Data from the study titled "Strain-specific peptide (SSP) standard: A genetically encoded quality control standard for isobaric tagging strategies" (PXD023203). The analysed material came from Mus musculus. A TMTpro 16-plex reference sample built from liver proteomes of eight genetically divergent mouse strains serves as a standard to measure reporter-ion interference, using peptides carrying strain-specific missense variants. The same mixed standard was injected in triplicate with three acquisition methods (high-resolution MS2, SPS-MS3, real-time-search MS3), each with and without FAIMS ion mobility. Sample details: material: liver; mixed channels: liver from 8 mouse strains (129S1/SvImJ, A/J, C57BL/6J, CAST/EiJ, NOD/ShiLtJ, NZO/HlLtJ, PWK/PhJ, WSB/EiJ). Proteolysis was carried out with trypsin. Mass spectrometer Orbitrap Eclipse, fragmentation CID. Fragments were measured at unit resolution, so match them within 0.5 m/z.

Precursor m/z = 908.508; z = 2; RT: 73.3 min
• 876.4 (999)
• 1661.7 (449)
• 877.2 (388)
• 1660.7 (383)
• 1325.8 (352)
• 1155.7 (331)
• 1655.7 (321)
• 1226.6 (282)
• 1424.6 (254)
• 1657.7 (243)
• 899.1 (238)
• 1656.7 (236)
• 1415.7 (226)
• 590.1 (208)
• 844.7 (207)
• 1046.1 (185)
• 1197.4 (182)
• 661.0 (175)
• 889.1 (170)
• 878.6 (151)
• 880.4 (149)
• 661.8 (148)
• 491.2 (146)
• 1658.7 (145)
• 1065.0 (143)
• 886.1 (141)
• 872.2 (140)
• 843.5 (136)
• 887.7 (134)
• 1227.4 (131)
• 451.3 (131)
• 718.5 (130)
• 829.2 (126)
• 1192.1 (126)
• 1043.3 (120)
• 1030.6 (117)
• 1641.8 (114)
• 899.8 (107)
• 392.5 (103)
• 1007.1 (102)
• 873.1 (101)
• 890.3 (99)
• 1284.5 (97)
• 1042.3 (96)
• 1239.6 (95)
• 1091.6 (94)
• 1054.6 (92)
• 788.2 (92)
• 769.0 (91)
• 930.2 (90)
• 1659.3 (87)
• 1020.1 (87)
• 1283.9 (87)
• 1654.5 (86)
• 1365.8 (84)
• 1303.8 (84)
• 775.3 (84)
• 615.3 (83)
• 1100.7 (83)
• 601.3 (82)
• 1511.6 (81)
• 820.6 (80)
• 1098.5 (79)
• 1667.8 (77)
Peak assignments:
- b(2), 491.2
- b(3), 590.1
- y(5), 615.3
- b(5), 718.5
- b(6), 775.3
- b(7), 872.2
- b(7) iso1, 873.1
- y(10), 1098.5
- b(9), 1100.7
- y(11), 1155.7
- y(12), 1226.6
- y(12) iso1, 1227.4
- y(13), 1325.8
- b(12), 1415.7
- y(14), 1424.6
- b(14), 1641.8
Candidate peptides:
- [TMTpro]-SVVAGGPEVTLTPER [99%]
Modified residues: a TMTpro tag on the N-terminus; Share of listed intensity explained: 26%; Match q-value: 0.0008; Neutral mass: 1815.001 Da; Peptide ends: one end was not made by the enzyme; Residues the ladder does not order: E8-V9, L11-T12, P13-E14